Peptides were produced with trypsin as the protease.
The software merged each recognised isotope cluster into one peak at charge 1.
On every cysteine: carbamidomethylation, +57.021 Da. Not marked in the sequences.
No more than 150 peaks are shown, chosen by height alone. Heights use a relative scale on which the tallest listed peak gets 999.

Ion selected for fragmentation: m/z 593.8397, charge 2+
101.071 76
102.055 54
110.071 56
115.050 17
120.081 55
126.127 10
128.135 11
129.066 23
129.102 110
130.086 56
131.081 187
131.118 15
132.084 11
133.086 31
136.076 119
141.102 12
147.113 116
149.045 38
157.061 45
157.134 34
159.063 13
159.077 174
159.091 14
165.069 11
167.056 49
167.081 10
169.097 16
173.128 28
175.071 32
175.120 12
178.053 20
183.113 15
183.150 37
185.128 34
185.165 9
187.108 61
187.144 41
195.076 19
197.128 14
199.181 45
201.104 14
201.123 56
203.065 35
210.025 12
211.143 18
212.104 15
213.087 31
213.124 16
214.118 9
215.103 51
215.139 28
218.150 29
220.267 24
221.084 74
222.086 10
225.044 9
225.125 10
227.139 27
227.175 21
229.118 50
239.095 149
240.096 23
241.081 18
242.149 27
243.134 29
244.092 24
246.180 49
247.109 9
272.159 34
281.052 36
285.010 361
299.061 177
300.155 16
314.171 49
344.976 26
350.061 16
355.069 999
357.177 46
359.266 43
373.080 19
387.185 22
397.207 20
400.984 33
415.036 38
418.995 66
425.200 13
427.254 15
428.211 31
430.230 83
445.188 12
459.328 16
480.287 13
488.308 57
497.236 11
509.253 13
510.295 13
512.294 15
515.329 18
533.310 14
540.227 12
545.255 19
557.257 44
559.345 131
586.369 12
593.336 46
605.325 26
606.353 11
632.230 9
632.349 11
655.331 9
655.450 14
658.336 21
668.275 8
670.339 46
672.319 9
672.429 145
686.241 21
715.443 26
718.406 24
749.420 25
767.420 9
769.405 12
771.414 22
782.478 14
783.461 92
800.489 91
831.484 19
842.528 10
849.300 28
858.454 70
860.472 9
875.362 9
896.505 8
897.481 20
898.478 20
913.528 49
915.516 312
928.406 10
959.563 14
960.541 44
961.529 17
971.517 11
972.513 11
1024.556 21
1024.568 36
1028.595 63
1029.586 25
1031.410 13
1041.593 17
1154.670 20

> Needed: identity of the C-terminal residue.
K, lysine.

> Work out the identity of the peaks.
101.07 [immonium Q], 102.06 [immonium E], 129.10 [y1-H2O+], 130.09 [y1-NH3+], 131.08 [a2+], 132.08 [a2+ isotope], 147.11 [y1+], 159.08 [b2+], 246.18 [y2+], 272.16 [b3+], 300.16 [internal-ALD], 314.17 [internal-LAE], 357.18 [internal-LDQ], 359.27 [y3+], 387.19 [b4+], 427.25 [internal-LAEI], 428.21 [internal-ALDQ], 488.31 [y4+], 497.24 [b5-H2O+], 559.35 [y5+], 672.43 [y6+], 782.48 [y7-H2O+], 783.46 [y7-NH3+], 800.49 [y7+], 898.48 [y8-NH3+], 915.52 [y8+], 1028.60 [y9+]

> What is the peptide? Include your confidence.
SALDQLAEIVK
Chance of being right: 99%

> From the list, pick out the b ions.
b2, b3 and b4.

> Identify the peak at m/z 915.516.
At m/z 915.516: y8+, corresponding to the last 8 residues (DQLAEIVK), charge 1+.

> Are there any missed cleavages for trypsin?
No missed sites.